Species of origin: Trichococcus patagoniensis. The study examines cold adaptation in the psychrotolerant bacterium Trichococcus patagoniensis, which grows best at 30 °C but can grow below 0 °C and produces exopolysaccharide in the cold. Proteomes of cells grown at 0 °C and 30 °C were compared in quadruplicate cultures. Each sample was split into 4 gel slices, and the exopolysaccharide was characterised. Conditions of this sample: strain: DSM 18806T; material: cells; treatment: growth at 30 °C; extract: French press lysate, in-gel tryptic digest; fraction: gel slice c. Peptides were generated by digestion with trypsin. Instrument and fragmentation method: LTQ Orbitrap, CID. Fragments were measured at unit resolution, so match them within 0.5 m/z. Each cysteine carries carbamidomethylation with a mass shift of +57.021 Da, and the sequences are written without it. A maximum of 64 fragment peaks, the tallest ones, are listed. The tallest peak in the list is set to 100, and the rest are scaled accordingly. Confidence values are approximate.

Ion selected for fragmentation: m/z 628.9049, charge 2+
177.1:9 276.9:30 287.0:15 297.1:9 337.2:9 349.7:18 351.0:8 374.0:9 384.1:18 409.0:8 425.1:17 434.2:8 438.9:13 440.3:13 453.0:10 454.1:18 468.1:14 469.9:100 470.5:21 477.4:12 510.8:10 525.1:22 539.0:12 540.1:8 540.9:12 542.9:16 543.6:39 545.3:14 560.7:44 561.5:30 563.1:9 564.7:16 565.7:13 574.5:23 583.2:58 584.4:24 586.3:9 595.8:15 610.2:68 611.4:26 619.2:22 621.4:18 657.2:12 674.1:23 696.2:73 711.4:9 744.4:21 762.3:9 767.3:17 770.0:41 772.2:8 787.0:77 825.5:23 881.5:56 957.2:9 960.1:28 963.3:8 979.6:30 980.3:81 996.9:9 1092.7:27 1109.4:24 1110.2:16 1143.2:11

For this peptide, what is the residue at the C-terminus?
Lysine [K].

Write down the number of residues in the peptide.
The peptide has 11 residues.

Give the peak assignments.
  469.9 y_4
  583.2 y_5 +L
  696.2 y_6 +L
  767.3 y_7 +A
  384.1 y_7^2+
  881.5 y_8 +N
  980.3 y_9 +V
  276.9 b_2 +IY
  674.1 b_6
  787.0 b_7 +L
  453.0 y_4-17
  657.2 b_6-17
  584.4 y_5 iso1

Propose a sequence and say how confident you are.
IYVNALLPLIK (near certain, 99%)